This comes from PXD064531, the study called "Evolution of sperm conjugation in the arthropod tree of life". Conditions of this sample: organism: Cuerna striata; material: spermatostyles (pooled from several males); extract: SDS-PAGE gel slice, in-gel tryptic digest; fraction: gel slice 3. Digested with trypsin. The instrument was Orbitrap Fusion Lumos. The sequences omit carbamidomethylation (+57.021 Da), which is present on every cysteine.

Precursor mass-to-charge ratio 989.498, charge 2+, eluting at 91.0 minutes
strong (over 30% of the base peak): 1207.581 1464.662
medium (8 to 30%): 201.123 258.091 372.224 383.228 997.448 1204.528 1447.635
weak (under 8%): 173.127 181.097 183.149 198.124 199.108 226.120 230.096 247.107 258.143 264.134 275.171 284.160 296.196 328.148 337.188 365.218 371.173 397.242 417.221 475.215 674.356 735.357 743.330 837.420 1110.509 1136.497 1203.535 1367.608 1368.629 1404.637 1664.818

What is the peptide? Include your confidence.
VTISLPCPICYGSIQNR
Conf.: very strong

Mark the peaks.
[(173.127, "a2"), (201.123, "b2"), (230.096, "PC-28 internal"), (258.091, "PC internal"), (258.143, "GSI internal"), (296.196, "b3-18"), (371.173, "LPC internal"), (383.228, "b4-18"), (417.221, "y3"), (674.356, "y6"), (837.420, "y7"), (997.448, "y8"), (1207.581, "y10"), (1367.608, "y11"), (1447.635, "y12-17"), (1464.662, "y12")]

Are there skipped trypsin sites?
The peptide contains none.

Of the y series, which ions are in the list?
y3, y6, y7, y8, y10, y11 and y12.